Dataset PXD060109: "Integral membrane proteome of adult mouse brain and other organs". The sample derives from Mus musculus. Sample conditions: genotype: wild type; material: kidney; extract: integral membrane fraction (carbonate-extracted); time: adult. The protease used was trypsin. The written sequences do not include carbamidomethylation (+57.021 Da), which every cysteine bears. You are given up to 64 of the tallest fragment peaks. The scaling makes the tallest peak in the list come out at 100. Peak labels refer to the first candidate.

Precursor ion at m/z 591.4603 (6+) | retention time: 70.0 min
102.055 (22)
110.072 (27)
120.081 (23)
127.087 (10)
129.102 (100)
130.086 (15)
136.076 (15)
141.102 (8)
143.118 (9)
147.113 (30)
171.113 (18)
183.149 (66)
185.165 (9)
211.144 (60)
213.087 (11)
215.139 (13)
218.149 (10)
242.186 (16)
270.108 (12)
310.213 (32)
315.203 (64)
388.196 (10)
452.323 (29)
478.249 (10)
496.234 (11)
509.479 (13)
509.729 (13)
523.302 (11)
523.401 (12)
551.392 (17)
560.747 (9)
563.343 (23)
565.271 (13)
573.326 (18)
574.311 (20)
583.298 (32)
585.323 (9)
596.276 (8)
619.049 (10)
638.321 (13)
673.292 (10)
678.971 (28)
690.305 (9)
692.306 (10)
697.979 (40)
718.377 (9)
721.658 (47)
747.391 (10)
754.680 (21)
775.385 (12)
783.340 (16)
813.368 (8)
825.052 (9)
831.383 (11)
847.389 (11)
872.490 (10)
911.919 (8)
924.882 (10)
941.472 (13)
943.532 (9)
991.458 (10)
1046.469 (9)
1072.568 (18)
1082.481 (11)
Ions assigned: {"y1 +K": 147.113, "y2 +A": 218.149, "y3 +P": 315.203, "y5 +AH": 523.302, "y6 +D": 638.321, "y7 +H": 775.385, "y7++": 388.196, "y9 +SE": 991.458, "y9++": 496.234, "y11++ +AE": 596.276, "y13++ +TS": 690.305, "y15++ +GE": 783.340, "y16++ +K": 847.389, "y16+++": 565.271, "y17++ +E": 911.919, "y19+++ +PD": 678.971, "y20++ +G": 1046.469, "y20+++": 697.979, "y21+++ +A": 721.658, "y22+++ +V": 754.680, "b2 +KI": 242.186, "b4 +PI": 452.323, "b5 +V": 551.392, "b8 +SSM(ox)": 872.490, "b9 +A": 943.532, "b10 +E": 1072.568, "y1-H2O": 129.102, "y1-NH3": 130.086, "int. VA-CO": 143.118, "int. VA": 171.113, "int. IP-CO": 183.149, "int. IP": 211.144, "int. PD": 213.087, "int. GPD": 270.108, "int. PIV": 310.213, "Imm-E": 102.055, "Imm-H": 110.072}
Sequences that fit:
1) KIPIVSSM(ox)AEPLVAGPDEKGETSAESEHDAHPAK | confident
Monoisotopic mass: 3542.7199 Da | Mass error: -0.5 ppm | Matched intensity: 71% | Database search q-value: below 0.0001 | Neutral mass: 3542.718 Da | Residues whose order the peaks leave open: K1-I2, P3-I4, S6-M8, P11-L12, P16-D17, G20-E21, T22-S23, A24-E25, S26-E27, A30-H31